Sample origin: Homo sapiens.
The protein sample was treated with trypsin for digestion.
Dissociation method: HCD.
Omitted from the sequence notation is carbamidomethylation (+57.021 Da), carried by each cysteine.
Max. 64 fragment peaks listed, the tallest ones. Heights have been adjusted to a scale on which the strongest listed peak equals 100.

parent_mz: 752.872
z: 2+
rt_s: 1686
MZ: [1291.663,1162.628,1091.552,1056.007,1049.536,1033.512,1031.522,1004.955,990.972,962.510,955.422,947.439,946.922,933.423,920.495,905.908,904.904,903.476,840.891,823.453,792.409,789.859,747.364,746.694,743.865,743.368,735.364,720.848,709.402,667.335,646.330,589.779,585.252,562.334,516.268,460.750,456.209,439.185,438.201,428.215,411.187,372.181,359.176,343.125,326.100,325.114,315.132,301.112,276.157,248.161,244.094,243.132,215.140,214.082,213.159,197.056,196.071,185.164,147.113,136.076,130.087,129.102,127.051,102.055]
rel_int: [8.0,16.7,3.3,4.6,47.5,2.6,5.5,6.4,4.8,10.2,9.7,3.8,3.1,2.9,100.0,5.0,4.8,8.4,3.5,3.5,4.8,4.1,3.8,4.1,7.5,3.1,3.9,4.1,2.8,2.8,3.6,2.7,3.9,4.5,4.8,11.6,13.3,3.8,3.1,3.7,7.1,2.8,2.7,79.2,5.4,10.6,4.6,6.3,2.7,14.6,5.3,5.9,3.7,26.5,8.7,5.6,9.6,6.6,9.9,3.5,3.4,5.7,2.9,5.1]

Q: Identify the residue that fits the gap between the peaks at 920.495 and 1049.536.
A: The spacing of 129.041 matches glutamate (E), whose residue mass is 129.043.

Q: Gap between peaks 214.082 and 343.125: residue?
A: The two peaks differ by 129.043; this matches glutamate (E), residue mass 129.043.

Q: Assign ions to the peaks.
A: {"immonium E": 102.055, "y1-H2O": 129.102, "y1-NH3": 130.087, "y1": 147.113, "b2-H2O": 196.071, "b2-NH3": 197.056, "b2": 214.082, "int(EI-CO)": 215.140, "int(EI)": 243.132, "int(NE)": 244.094, "a3": 315.132, "b3-H2O": 325.114, "b3-NH3": 326.100, "b3": 343.125, "a4": 428.215, "b4-H2O": 438.201, "b4-NH3": 439.185, "b4": 456.209, "y8++": 460.750, "y9-H2O++": 516.268, "y5": 562.334, "b5": 585.252, "y11++": 646.330, "y6": 709.402, "parent-H2O++": 743.865, "y8-NH3": 903.476, "y8": 920.495, "y9-H2O": 1031.522, "y9": 1049.536, "y10": 1162.628, "y11": 1291.663}

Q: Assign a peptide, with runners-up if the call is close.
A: (ac)-GNEIEPNFSATRK (secure, 98%)

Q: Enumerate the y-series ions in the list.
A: y1, y5, y6, y8, y9, y10 and y11.

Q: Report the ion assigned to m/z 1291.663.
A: m/z 1291.663 is labelled y11, which refers to the last 11 residues (EIEPNFSATRK), charge 1+.

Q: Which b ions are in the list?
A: b2, b3, b4 and b5.